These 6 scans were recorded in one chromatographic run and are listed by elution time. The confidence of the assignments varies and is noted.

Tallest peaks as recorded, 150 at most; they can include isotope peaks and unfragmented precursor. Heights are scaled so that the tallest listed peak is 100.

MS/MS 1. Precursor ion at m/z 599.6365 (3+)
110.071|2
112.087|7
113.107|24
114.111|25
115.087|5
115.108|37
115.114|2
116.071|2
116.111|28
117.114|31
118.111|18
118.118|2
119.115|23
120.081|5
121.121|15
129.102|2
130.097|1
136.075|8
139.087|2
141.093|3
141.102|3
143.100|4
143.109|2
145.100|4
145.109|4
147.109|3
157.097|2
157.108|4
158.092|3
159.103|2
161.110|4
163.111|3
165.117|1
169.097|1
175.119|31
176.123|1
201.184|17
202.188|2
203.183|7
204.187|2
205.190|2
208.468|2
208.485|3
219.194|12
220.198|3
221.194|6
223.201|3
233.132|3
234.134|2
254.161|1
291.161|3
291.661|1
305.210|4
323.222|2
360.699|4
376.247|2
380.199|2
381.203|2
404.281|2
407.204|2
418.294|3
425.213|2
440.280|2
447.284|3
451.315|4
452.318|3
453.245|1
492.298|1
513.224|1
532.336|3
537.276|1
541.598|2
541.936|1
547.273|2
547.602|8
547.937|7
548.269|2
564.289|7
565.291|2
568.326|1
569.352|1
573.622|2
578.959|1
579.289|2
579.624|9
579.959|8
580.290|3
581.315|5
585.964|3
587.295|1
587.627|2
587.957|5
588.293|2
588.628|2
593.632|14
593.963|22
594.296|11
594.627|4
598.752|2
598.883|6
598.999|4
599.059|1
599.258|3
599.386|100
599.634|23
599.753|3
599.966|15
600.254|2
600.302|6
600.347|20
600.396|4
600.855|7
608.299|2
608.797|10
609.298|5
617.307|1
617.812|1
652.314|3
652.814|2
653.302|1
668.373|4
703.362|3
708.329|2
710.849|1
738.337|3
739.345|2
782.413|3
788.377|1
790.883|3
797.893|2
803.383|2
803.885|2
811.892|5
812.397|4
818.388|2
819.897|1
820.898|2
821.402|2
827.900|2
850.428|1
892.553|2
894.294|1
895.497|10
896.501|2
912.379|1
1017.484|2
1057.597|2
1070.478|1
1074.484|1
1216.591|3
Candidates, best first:
1) [+304.2054]-SGDRFAYDSYRR, probability 35%
Assigned peaks:
mz,ion
112.087,immonium R-NH3
113.107,reporter
114.111,reporter
115.108,reporter
115.114,reporter
116.111,reporter
117.114,reporter
118.111,reporter
118.118,reporter
119.115,reporter
121.121,reporter
136.075,immonium Y
157.108,y(1)-H2O
158.092,y(1)-NH3
175.119,y(1)
176.123,y(1) iso1
291.161,y(4)^2
291.661,y(4)^2 iso1
305.210,whole tag
360.699,b(4)^2
407.204,int. SYR
564.289,b(3)
565.291,b(3) iso1
581.315,y(4)
593.632,precursor-H2O^3
593.963,precursor-NH3^3
594.296,precursor-NH3^3 iso1
594.627,precursor-NH3^3 iso2
599.634,precursor^3
599.966,precursor^3 iso1
600.302,precursor^3 iso2
608.299,y(9)-H2O^2
608.797,b(8)^2
609.298,b(8)^2 iso1
617.307,y(9)^2
617.812,y(9)^2 iso1
652.314,b(9)^2
652.814,b(9)^2 iso1
703.362,b(4)-NH3
803.383,b(11)-NH3^2
803.885,b(11)-NH3^2 iso1
811.892,b(11)^2
812.397,b(11)^2 iso1
850.428,b(5)-NH3
1216.591,b(8)

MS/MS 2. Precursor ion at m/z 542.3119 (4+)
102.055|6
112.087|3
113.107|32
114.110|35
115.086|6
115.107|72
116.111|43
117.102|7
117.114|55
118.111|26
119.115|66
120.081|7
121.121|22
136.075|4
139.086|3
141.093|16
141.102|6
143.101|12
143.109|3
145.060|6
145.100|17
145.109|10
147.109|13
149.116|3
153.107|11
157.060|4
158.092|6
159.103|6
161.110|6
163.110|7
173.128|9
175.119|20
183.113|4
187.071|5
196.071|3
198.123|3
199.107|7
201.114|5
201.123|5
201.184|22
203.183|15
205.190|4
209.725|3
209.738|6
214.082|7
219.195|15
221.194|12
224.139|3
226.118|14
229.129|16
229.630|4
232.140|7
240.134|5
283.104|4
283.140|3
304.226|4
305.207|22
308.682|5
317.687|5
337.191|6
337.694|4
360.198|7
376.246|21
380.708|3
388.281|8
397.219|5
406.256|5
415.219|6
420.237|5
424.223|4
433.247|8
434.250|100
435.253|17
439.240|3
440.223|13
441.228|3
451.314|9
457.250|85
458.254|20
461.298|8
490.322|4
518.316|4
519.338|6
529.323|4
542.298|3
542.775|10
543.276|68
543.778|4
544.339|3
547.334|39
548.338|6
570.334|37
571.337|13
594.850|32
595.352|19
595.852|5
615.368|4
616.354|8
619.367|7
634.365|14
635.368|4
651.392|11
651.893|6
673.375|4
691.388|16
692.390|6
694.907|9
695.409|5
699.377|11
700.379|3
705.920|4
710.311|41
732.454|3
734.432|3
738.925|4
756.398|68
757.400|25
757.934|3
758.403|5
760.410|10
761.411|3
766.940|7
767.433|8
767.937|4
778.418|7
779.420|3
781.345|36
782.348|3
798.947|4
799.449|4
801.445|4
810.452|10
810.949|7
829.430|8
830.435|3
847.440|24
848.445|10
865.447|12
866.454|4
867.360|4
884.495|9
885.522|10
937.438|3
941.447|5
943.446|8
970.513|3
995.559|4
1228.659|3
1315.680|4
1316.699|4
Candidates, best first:
1) [+304.2054]-ELSGSSLK[+304.2054]GELPQGR, probability 99%
Mods: an iTRAQ 8-plex tag on the N-terminus and an iTRAQ 8-plex tag on K8 | Calculated mass: 2165.2266 Da | Share of listed intensity explained: 66% | Bonds covered: 14 of 14 | Residues whose order the peaks leave open: none
Assigned peaks:
mz,ion
102.055,immonium E
112.087,immonium R-NH3
113.107,reporter
114.110,reporter
115.107,reporter
116.111,reporter
117.102,reporter
117.114,reporter
118.111,reporter
119.115,reporter
121.121,reporter
145.060,int. SG
158.092,y(1)-NH3
173.128,int. LS-CO
175.119,y(1)
183.113,int. LS-H2O
187.071,int. GE
198.123,int. PQ-CO
201.123,int. LS
226.118,int. PQ
229.129,y(4)^2
229.630,y(4)^2 iso1
232.140,y(2)
283.140,int. PQG
360.198,y(3)
406.256,a(1)
434.250,b(1)
435.253,b(1) iso1
439.240,y(4)-H2O
440.223,y(4)-NH3
441.228,y(4)-NH3 iso1
457.250,y(4)
458.254,y(4) iso1
519.338,a(2)
529.323,b(2)-H2O
547.334,b(2)
548.338,b(2) iso1
570.334,y(5)
571.337,y(5) iso1
594.850,y(8)^2
595.352,y(8)^2 iso1
595.852,y(8)^2 iso2
616.354,b(3)-H2O
619.367,int. K[+304.2054]GE
634.365,b(3)
635.368,b(3) iso1
651.392,y(9)^2
651.893,y(9)^2 iso1
673.375,b(4)-H2O
691.388,b(4)
692.390,b(4) iso1
694.907,y(10)^2
695.409,y(10)^2 iso1
699.377,y(6)
700.379,y(6) iso1
705.920,b(8)^2
732.454,int. LK[+304.2054]GE
734.432,b(9)^2
756.398,y(7)
757.400,y(7) iso1
757.934,y(12)-H2O^2
758.403,y(7) iso2
760.410,b(5)-H2O
761.411,b(5)-H2O iso1
766.940,y(12)^2
778.418,b(5)
779.420,b(5) iso1
798.947,b(10)^2
799.449,b(10)^2 iso1
801.445,y(13)-H2O^2
810.452,y(13)^2
810.949,y(13)^2 iso1
847.440,b(6)-H2O
848.445,b(6)-H2O iso1
865.447,b(6)
866.454,b(6) iso1

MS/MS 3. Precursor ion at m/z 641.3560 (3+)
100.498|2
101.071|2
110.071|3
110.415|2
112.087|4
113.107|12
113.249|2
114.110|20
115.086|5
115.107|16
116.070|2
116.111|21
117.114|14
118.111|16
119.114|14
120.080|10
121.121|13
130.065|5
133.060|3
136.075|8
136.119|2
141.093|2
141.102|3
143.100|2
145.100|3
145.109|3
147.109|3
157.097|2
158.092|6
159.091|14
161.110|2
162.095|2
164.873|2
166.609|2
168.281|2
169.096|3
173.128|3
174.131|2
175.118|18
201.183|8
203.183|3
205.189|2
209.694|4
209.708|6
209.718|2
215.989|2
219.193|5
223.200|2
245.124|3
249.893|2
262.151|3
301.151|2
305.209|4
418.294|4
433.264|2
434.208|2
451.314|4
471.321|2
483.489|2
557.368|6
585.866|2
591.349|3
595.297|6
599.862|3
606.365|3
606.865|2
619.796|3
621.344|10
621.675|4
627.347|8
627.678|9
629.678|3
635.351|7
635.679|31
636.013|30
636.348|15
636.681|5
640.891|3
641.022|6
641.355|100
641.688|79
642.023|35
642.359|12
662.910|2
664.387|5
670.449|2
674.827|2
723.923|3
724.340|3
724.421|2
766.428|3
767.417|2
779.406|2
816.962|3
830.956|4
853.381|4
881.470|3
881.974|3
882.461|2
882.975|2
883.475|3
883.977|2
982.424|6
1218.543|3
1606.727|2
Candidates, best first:
1) [+304.2054]-LRLPREEEFWSR, probability 99%
Mods: an iTRAQ 8-plex tag on the N-terminus | Calculated mass: 1921.0477 Da | Share of listed intensity explained: 71% | Bonds covered: 7 of 11 | Residues whose order the peaks leave open: R2-R5, F9-W10
Assigned peaks:
mz,ion
112.087,immonium R-NH3
113.107,reporter
114.110,reporter
115.107,reporter
116.111,reporter
117.114,reporter
118.111,reporter
119.114,reporter
121.121,reporter
158.092,y(1)-NH3
159.091,immonium W
175.118,y(1)
245.124,y(2)-NH3
262.151,y(2)
305.209,whole tag
418.294,b(1)
557.368,b(2)-NH3
591.349,b(7)-NH3^2
595.297,y(4)
599.862,b(7)^2
635.351,precursor-H2O^3
635.679,precursor-NH3^3
636.013,precursor-NH3^3 iso1
636.348,precursor-NH3^3 iso2
636.681,precursor-NH3^3 iso3
641.355,precursor^3
641.688,precursor^3 iso1
642.023,precursor^3 iso2
642.359,precursor^3 iso3
664.387,b(8)^2
670.449,b(3)-NH3
724.340,y(5)
830.956,b(10)^2
853.381,y(6)
982.424,y(7)
1218.543,y(9)-NH3

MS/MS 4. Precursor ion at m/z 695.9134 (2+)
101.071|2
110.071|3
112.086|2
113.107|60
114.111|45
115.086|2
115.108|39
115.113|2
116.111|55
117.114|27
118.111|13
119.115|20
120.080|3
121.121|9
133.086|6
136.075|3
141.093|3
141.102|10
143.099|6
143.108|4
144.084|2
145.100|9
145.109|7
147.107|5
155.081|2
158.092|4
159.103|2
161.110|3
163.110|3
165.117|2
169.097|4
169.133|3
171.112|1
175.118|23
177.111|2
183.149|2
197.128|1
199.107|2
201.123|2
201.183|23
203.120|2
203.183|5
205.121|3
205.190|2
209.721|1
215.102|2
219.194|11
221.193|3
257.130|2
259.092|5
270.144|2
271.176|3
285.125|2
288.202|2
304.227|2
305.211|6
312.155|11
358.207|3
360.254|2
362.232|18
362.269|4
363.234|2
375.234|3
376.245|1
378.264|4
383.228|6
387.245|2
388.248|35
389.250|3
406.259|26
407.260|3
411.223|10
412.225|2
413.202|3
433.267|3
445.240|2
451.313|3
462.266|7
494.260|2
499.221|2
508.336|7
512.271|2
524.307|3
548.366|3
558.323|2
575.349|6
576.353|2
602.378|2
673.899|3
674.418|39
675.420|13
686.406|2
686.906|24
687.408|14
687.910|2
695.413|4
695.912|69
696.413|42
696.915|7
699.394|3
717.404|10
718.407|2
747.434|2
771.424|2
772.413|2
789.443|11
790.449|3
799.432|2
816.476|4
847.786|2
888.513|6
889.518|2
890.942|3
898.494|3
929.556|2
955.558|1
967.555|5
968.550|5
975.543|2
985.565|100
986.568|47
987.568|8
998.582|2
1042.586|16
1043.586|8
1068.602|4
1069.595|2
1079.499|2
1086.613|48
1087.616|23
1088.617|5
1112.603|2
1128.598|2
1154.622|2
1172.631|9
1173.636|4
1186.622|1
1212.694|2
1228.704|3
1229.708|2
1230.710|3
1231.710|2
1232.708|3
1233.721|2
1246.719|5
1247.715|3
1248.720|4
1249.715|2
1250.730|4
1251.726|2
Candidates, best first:
1) [+304.2054]-TPVDVISSLR, probability 99%
Mods: an iTRAQ 8-plex tag on the N-terminus | Calculated mass: 1389.8134 Da | Share of listed intensity explained: 65% | Bonds covered: 9 of 9 | Residues whose order the peaks leave open: none
Assigned peaks:
mz,ion
112.086,immonium R-NH3
113.107,reporter
114.111,reporter
115.108,reporter
115.113,reporter
116.111,reporter
117.114,reporter
118.111,reporter
119.115,reporter
121.121,reporter
158.092,y(1)-NH3
169.133,int. PV-CO
175.118,y(1)
197.128,int. PV
201.123,int. IS
215.102,int. VD
271.176,y(2)-NH3
288.202,y(2)
305.211,whole tag
312.155,int. PVD
358.207,y(3)-NH3
375.234,y(3)
378.264,a(1)
406.259,b(1)
407.260,b(1) iso1
411.223,int. PVDV
412.225,int. PVDV iso1
445.240,y(4)-NH3
462.266,y(4)
524.307,int. PVDVI
558.323,y(5)-NH3
575.349,y(5)
576.353,y(5) iso1
602.378,b(3)
674.418,y(6)
675.420,y(6) iso1
686.906,precursor-H2O^2
687.408,precursor-H2O^2 iso1
687.910,precursor-H2O^2 iso2
695.912,precursor^2
696.413,precursor^2 iso1
696.915,precursor^2 iso2
699.394,b(4)-H2O
717.404,b(4)
718.407,b(4) iso1
772.413,y(7)-NH3
789.443,y(7)
790.449,y(7) iso1
816.476,b(5)
888.513,y(8)
889.518,y(8) iso1
929.556,b(6)
967.555,y(9)-H2O
968.550,y(9)-H2O iso1
985.565,y(9)
986.568,y(9) iso1
987.568,y(9) iso2
998.582,b(7)-H2O

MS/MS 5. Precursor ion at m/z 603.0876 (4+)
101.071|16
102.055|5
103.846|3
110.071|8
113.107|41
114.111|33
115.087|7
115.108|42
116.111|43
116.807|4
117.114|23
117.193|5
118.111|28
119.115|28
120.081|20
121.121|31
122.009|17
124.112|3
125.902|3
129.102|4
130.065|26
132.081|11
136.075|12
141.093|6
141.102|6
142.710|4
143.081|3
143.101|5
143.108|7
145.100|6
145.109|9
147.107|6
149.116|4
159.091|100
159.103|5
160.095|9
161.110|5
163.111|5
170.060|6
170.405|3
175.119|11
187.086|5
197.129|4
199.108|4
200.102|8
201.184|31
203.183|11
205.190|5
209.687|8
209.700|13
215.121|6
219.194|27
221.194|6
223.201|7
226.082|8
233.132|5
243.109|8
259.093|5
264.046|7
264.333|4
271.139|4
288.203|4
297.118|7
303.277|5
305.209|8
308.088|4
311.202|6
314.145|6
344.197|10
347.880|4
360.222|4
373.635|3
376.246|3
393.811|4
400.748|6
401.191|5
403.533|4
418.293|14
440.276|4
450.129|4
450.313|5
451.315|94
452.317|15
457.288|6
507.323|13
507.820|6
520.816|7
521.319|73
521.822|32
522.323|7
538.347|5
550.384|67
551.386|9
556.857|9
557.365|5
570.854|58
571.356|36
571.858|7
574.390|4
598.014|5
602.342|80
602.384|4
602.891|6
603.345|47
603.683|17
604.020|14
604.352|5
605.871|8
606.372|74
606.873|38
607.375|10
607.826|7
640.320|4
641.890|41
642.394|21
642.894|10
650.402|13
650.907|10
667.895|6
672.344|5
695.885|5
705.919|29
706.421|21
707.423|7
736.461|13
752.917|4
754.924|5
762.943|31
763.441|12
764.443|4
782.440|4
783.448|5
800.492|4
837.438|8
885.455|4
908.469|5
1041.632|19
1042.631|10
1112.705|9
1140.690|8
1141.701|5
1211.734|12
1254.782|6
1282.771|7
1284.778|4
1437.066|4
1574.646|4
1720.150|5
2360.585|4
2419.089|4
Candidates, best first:
1) [+304.2054]-LRPEIQVAAQNC[+45.9877]WVK[+304.2054], probability 99%
Mods: an iTRAQ 8-plex tag on the N-terminus, methylthio (MMTS) blocking on C12 and an iTRAQ 8-plex tag on K15 | Calculated mass: 2408.3282 Da | Share of listed intensity explained: 63% | Bonds covered: 13 of 14 | Residues whose order the peaks leave open: P3-E4
Assigned peaks:
mz,ion
101.071,immonium Q
102.055,immonium E
113.107,reporter
114.111,reporter
115.087,int. AA-CO
115.108,reporter
116.111,reporter
117.114,reporter
118.111,reporter
119.115,reporter
121.121,reporter
143.081,int. AA
159.091,immonium W
160.095,immonium W iso1
200.102,int. AQ
243.109,int. QN
264.046,int. NC[+45.9877]
271.139,int. AAQ
305.209,whole tag
314.145,int. AQN
360.222,y(3)-NH3^2
400.748,b(4)^2
418.293,b(1)
451.315,y(1)
452.317,y(1) iso1
457.288,b(5)^2
521.319,b(6)^2
521.822,b(6)^2 iso1
522.323,b(6)^2 iso2
550.384,y(2)
551.386,y(2) iso1
570.854,b(7)^2
571.356,b(7)^2 iso1
571.858,b(7)^2 iso2
574.390,b(2)
606.372,b(8)^2
606.873,b(8)^2 iso1
607.375,b(8)^2 iso2
641.890,b(9)^2
642.394,b(9)^2 iso1
642.894,b(9)^2 iso2
705.919,b(10)^2
706.421,b(10)^2 iso1
736.461,y(3)
762.943,b(11)^2
763.441,b(11)^2 iso1
800.492,b(4)
837.438,b(12)^2
885.455,y(4)
1041.632,b(6)
1042.631,b(6) iso1
1112.705,a(7)
1140.690,b(7)
1141.701,b(7) iso1
1211.734,b(8)
1254.782,a(9)
1282.771,b(9)

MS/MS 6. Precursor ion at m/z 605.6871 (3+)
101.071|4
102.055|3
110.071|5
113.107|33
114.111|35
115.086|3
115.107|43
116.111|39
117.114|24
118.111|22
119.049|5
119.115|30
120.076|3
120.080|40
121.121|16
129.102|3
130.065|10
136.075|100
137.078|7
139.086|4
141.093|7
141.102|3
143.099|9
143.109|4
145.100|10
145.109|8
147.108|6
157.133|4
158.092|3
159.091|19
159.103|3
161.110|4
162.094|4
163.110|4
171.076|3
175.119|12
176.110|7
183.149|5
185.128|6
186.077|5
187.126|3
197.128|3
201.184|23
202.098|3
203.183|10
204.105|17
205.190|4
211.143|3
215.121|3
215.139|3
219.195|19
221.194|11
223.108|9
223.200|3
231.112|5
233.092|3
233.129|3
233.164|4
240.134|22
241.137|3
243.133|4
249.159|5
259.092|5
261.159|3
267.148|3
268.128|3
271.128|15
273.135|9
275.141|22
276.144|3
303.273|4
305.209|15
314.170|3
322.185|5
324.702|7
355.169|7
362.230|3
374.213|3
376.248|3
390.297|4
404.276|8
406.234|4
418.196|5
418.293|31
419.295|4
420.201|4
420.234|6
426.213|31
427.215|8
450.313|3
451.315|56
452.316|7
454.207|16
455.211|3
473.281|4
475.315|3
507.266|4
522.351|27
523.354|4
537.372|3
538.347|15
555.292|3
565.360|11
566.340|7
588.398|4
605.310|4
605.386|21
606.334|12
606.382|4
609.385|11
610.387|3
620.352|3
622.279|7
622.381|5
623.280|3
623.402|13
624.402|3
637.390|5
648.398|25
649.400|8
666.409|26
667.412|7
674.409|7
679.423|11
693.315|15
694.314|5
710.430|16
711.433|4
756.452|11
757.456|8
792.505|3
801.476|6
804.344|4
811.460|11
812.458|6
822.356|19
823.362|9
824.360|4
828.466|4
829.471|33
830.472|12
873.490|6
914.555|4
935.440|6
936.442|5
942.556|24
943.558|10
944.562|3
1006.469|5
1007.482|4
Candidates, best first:
1) [+304.2054]-IFTYLYSTAK[+304.2054], probability 99%
Mods: an iTRAQ 8-plex tag on the N-terminus and an iTRAQ 8-plex tag on K10 | Calculated mass: 1814.0439 Da | Share of listed intensity explained: 49% | Bonds covered: 9 of 9 | Residues whose order the peaks leave open: none
Assigned peaks:
mz,ion
113.107,reporter
114.111,reporter
115.107,reporter
116.111,reporter
117.114,reporter
118.111,reporter
119.115,reporter
121.121,reporter
136.075,immonium Y
137.078,immonium Y iso1
305.209,whole tag
390.297,a(1)
418.293,b(1)
419.295,b(1) iso1
451.315,y(1)
452.316,y(1) iso1
522.351,y(2)
523.354,y(2) iso1
537.372,a(2)
565.360,b(2)
605.386,y(3)-H2O
623.402,y(3)
624.402,y(3) iso1
648.398,b(3)-H2O
649.400,b(3)-H2O iso1
666.409,b(3)
667.412,b(3) iso1
710.430,y(4)
711.433,y(4) iso1
801.476,a(4)
811.460,b(4)-H2O
812.458,b(4)-H2O iso1
829.471,b(4)
830.472,b(4) iso1
873.490,y(5)
914.555,a(5)
942.556,b(5)
943.558,b(5) iso1
944.562,b(5) iso2

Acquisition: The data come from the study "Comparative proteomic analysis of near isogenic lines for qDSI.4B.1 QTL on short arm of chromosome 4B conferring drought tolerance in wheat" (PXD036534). Sample from Triticum aestivum. Sample conditions: strain: near-isogenic line pair qDSI.4B.1-8; material: flag leaf; time: 7 days after anthesis; fraction: 8. Digestion of the proteins employed trypsin. The measurements were made on Q Exactive HF.